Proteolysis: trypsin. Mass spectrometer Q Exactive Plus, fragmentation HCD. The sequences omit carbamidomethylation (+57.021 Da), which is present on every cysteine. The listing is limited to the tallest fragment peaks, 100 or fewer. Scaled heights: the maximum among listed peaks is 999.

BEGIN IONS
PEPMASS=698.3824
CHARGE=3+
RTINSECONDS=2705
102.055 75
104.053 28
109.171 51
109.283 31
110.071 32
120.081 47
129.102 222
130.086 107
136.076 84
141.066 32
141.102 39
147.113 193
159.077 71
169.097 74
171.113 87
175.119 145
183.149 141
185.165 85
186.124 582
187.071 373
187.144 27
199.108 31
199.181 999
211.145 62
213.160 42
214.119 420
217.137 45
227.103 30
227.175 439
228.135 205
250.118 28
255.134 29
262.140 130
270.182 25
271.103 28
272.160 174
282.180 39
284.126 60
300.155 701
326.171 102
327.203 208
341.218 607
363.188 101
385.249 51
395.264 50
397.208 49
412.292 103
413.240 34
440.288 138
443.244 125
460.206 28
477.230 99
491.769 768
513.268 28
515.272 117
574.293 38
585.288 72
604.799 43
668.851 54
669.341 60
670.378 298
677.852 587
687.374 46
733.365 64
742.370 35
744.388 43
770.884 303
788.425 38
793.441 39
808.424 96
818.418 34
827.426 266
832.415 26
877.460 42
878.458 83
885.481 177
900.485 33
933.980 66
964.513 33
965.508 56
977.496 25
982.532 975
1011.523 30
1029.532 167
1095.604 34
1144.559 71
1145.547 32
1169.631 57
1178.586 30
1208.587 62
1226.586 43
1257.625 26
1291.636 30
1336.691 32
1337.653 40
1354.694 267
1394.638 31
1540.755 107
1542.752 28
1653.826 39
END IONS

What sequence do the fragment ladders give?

The precursor, m/z 698.3824 with charge state 3+, has neutral mass 2092.125 Da.

y ladder, starting at 19.018 for water plus a proton, read from the C-terminus:
y1 147.113: +128.095 = K
y2 262.140: +115.027 = D
y3 363.188: +101.048 = T
y4 477.230: +114.042 = N
y ion 744.388: +267.158 = an open gap
y ion 900.485: +156.097 = R
y ion 1029.532: +129.047 = E
y ion 1144.559: +115.027 = D
y ion 1354.694: +210.135 = perhaps L/I + P (order unknown)
y ion 1540.755: +186.061 = perhaps W, or A + D, or E + G (order unknown)
From the final y ion to the whole peptide (MH+): 552.38 = an open gap

b ladder, starting at 1.007 for a proton, read from the N-terminus:
b2 227.175: +226.168 = tentatively L/I + L/I
b3 341.218: +114.043 = N
b4 440.288: +99.070 = V

The complement of y 1540.755 lies 113.10 from b 440.288: L/I

Together the steps give <226.168>NVL<186.061><210.135>DER<267.158>NTDK, with each open stretch written as its mass. L stands for leucine or isoleucine, which have the same mass.

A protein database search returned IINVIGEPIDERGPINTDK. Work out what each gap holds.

The gap of 226.168 is II, calculated 226.168.
The gap of 186.061 is GE, calculated 186.064.
The gap of 210.135 is PI, calculated 210.137.
The gap of 267.158 is GPI, calculated 267.158.
The peptide's calculated mass is 2092.116 Da.

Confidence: 99%
Interpreted peaks: {"102.055": "imm E", "129.102": "y1-18", "130.086": "y1-17", "147.113": "y1", "159.077": "int. GE-28", "171.113": "int. IG", "183.149": "int. PI-28", "185.165": "int. VI-28", "186.124": "int. NV-28", "187.071": "int. GE", "199.108": "int. EP-28", "199.181": "a2", "211.145": "int. PI", "213.160": "int. VI", "214.119": "int. NV", "227.103": "int. EP", "227.175": "b2", "228.135": "int. IN", "262.140": "y2", "270.182": "int. VIG", "284.126": "int. GEP", "300.155": "int. IGE", "326.171": "int. PID", "327.203": "int. INV", "341.218": "b3", "363.188": "y3", "397.208": "int. IGEP", "412.292": "a4", "440.288": "b4", "460.206": "y4-17", "477.230": "y4", "515.272": "y9^2", "668.851": "y12-18^2", "669.341": "y12-17^2", "677.852": "y12^2", "733.365": "y13-18^2", "742.370": "y13^2", "744.388": "y7", "770.884": "y14^2", "818.418": "y15-18^2", "827.426": "y15^2", "900.485": "y8", "933.980": "y17^2", "965.508": "b18-17^2", "1011.523": "y9-18", "1029.532": "y9", "1144.559": "y10", "1336.691": "y12-18", "1354.694": "y12", "1540.755": "y14"}